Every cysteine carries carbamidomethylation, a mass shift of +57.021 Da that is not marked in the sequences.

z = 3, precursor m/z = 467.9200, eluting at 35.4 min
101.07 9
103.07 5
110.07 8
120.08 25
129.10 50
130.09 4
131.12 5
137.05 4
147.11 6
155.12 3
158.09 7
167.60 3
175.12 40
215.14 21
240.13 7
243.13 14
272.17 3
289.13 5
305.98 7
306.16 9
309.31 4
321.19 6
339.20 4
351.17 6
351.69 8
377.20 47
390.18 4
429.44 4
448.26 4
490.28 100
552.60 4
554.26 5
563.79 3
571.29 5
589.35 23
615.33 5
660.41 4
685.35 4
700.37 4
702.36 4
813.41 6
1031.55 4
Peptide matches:
* LEKAENQVLAMR (90%)
Molecular formula: C59H104N18O19S
Bonds covered: 7 of 11
From protein: B-cell receptor-associated protein 31 (BCAP31, P51572)
Organism: Homo sapiens
Measured neutral mass: 1400.738 Da
Explained peaks: y4 at 490.28 | y3 at 377.20 | y1 at 175.12 | y5 at 589.35 | a2 at 215.14 | b2 at 243.13 | imm. Q at 101.07 | y2 at 306.16 | y1-NH3 at 158.09 | b7 at 813.41 | y2-NH3 at 289.13 | b6 at 685.35

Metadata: This sample is of Homo sapiens origin. The sample was digested using trypsin. Acquisition instrument: Q Exactive HF.